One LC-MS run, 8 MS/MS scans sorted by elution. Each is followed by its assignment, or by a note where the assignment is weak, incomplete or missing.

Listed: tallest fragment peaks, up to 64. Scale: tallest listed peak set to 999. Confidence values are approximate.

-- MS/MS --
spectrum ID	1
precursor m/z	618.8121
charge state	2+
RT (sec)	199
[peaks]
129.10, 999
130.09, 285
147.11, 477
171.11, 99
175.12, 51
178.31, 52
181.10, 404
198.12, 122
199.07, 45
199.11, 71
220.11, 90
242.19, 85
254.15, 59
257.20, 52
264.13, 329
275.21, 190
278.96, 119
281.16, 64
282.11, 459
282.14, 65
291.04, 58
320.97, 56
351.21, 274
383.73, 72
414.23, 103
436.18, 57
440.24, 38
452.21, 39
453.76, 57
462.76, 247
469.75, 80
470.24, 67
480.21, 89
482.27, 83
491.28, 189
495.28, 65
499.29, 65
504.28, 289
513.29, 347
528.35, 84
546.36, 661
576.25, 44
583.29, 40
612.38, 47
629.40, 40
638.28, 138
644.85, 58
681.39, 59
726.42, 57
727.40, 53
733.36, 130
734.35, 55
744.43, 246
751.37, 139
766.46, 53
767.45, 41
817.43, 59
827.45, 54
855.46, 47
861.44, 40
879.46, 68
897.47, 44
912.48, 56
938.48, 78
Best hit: unknown

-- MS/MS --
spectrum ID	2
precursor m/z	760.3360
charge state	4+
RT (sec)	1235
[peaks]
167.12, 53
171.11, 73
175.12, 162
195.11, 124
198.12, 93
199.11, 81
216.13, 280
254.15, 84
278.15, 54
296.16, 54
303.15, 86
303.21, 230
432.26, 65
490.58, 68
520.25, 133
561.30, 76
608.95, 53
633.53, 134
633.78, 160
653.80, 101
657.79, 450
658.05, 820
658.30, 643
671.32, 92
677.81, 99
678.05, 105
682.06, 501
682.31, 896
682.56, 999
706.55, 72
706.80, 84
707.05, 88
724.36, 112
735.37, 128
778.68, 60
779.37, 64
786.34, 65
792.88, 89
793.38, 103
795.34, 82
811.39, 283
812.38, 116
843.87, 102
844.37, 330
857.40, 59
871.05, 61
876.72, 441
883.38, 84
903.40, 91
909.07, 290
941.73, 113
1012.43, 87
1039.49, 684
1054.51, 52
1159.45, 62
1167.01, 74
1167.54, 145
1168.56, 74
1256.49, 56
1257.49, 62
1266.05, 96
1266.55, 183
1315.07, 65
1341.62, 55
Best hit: no reliable match

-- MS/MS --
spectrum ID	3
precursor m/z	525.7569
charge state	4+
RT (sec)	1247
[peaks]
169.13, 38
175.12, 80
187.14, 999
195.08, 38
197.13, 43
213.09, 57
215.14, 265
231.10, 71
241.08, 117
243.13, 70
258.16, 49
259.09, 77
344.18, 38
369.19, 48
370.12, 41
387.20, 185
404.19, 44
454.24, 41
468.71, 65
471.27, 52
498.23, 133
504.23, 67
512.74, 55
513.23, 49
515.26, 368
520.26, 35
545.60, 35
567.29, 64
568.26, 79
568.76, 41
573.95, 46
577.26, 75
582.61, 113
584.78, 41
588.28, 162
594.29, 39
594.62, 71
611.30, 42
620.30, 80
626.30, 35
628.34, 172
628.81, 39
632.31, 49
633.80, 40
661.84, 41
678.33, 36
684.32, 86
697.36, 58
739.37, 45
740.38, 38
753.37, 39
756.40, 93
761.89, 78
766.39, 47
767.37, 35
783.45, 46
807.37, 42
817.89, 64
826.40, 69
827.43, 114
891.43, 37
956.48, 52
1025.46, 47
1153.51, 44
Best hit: unassigned

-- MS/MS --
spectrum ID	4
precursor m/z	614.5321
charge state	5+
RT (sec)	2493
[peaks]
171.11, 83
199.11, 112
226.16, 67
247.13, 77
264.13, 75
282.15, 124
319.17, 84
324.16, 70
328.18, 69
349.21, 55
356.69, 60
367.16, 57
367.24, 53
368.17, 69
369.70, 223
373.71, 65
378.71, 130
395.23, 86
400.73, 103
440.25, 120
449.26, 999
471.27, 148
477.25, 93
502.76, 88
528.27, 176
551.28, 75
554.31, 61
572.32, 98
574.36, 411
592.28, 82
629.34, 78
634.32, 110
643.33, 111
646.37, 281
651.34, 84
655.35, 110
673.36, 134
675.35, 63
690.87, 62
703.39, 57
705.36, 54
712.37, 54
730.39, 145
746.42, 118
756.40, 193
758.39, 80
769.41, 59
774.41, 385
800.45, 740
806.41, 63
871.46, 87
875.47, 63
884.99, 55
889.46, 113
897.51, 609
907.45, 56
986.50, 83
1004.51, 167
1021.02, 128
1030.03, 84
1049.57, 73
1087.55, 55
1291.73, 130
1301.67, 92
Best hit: RKADTTTPTTIDPIHEPPSLPPEPKTTK
Estimated confidence: 99%
Bond coverage: 14 of 27 | Protein match: Bromodomain-containing protein 4 (BRD4, O60885)
Labelled peaks: [(449.26, "y8++"), (800.45, "y7"), (897.51, "y8"), (574.36, "y5"), (774.41, "b7"), (646.37, "y12++"), (756.40, "b14++"), (528.27, "b10-H2O++"), (471.27, "b4"), (673.36, "b6"), (1291.73, "y12"), (378.71, "b7-H2O++"), (1021.02, "b19-H2O++"), (282.15, "internal-PPS"), (440.25, "y8-H2O++"), (746.42, "a7"), (889.46, "b16++"), (199.11, "internal-TP"), (655.35, "b6-H2O"), (400.73, "y7++"), (572.32, "b5"), (477.25, "internal-PIHE"), (1301.67, "b12"), (871.46, "b8"), (395.23, "internal-PPSL"), (1030.03, "b19++"), (651.34, "b12++"), (171.11, "internal-TP-CO"), (264.13, "internal-PPS-H2O"), (324.16, "internal-EPP"), (328.18, "b6-H2O++"), (226.16, "internal-PK"), (690.87, "b13-H2O++"), (554.31, "b5-H2O"), (703.39, "y6"), (349.21, "y3")]

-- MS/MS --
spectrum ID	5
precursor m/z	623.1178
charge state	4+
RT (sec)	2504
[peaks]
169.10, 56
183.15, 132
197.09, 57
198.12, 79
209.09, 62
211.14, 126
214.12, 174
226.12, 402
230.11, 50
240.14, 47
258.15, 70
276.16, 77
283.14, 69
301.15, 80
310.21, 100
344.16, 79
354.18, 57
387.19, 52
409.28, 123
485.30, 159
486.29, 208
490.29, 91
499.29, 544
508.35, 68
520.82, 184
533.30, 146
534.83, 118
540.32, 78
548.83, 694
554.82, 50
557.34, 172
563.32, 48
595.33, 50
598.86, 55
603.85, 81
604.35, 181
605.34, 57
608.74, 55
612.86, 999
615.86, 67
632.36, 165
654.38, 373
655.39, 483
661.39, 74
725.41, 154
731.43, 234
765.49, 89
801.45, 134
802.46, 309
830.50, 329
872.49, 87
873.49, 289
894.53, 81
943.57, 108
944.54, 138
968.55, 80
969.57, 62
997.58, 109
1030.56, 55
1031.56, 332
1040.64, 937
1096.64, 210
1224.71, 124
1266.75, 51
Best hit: K[Methyl]QELRAASVVQPQPLVVVKEEK
Estimated confidence: 65%
Other contenders: KQELR[Methyl]AASVVQPQPLVVVKEEK - 30%
The doubt is over which residue is modified.
Protein match: Bromodomain-containing protein 4 (BRD4, O60885)
Labelled peaks (top candidate): [(612.86, "b11++"), (1040.64, "y9"), (548.83, "b10++"), (499.29, "b9++"), (226.12, "internal-QP"), (830.50, "y7"), (731.43, "y6"), (1096.64, "b10"), (520.82, "y9++"), (604.35, "b11-NH3++"), (632.36, "y5"), (725.41, "b13++"), (533.30, "y4"), (183.15, "internal-PL-CO"), (211.14, "internal-PL"), (1224.71, "b11"), (409.28, "internal-PLVV"), (997.58, "b9"), (310.21, "internal-PLV"), (490.29, "b9-H2O++"), (603.85, "b11-H2O++"), (198.12, "internal-QP-CO"), (540.32, "b10-NH3++"), (276.16, "y2"), (661.39, "b12++"), (258.15, "y2-H2O"), (508.35, "internal-PLVVV"), (354.18, "internal-QPQ"), (387.19, "y3-H2O"), (230.11, "internal-AAS")]

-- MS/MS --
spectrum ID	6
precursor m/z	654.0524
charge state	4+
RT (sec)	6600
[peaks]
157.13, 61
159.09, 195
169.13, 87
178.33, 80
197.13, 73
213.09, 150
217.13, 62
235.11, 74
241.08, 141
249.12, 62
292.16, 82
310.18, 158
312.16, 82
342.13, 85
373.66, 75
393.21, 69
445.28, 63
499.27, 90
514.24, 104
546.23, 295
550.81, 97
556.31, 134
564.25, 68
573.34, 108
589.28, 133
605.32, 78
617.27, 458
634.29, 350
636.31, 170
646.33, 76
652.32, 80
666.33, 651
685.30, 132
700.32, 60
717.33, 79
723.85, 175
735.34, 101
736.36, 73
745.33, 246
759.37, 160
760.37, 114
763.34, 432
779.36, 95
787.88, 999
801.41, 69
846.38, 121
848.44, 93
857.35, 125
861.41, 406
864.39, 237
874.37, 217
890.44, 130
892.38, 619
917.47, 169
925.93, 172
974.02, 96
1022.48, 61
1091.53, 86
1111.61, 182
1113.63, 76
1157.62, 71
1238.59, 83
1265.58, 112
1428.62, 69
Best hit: EYRDAQEFGADVR[Methyl]LMFSNC[Carbamidomethyl]YK
Estimated confidence: 90%
Bond coverage: 8 of 20 | Protein match: Bromodomain-containing protein 4 (BRD4, O60885)
Labelled peaks: [(787.88, "y13++"), (666.33, "y10++"), (892.38, "b7"), (617.27, "b5-H2O"), (763.34, "b6"), (861.41, "y14++"), (546.23, "b4-H2O"), (745.33, "b6-H2O"), (864.39, "a7"), (874.37, "b7-H2O"), (723.85, "y11++"), (925.93, "y15++"), (759.37, "y12++"), (310.18, "y2"), (735.34, "a6"), (779.36, "y13-NH3++"), (292.16, "y2-H2O"), (373.66, "b6-NH3++"), (235.11, "internal-FS"), (564.25, "b4")]

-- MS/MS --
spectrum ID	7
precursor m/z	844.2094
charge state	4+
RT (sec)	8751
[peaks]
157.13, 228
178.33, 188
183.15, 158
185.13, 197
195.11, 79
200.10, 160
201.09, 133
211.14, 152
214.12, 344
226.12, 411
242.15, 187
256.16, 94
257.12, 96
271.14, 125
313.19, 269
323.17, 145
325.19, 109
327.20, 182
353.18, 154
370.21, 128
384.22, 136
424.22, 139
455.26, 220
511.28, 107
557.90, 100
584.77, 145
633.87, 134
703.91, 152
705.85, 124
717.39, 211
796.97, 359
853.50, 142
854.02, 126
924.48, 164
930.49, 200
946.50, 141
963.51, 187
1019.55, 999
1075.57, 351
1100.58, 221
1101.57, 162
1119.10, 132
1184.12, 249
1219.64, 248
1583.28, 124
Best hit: ALQAAIQQLAEAQPEATAKNLLHSLQSSGIGSK
Estimated confidence: 90%
Bond coverage: 8 of 32 | Protein match: Stalled ribosome sensor GCN1 (GCN1, Q92616)
Labelled peaks: [(1019.55, "y20++"), (313.19, "b3"), (157.13, "a2"), (1100.58, "y11"), (455.26, "b5"), (185.13, "b2"), (963.51, "y10"), (384.22, "b4"), (1119.10, "y22++"), (370.21, "internal-IQQ"), (271.14, "internal-QAA"), (256.16, "internal-AAI")]

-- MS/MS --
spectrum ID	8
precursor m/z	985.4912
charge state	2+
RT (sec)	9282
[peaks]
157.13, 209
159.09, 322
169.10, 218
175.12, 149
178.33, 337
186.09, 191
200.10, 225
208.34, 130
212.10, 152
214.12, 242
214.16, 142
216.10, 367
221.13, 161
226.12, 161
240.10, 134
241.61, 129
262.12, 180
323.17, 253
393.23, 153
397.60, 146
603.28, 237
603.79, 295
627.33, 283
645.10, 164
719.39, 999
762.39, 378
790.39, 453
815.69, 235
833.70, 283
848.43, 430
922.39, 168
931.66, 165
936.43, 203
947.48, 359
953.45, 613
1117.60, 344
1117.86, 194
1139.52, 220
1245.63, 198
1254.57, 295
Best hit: no confident match

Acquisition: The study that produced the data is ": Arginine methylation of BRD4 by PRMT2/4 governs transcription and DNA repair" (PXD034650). Sample source (organism): Homo sapiens. Sample details: strain: HEK293T; material: Myc-BRD4 immunoprecipitate gel band; genotype: overexpression of Myc-BRD4. The sample was digested using trypsin. Spectra were recorded on Orbitrap Fusion Lumos using HCD fragmentation.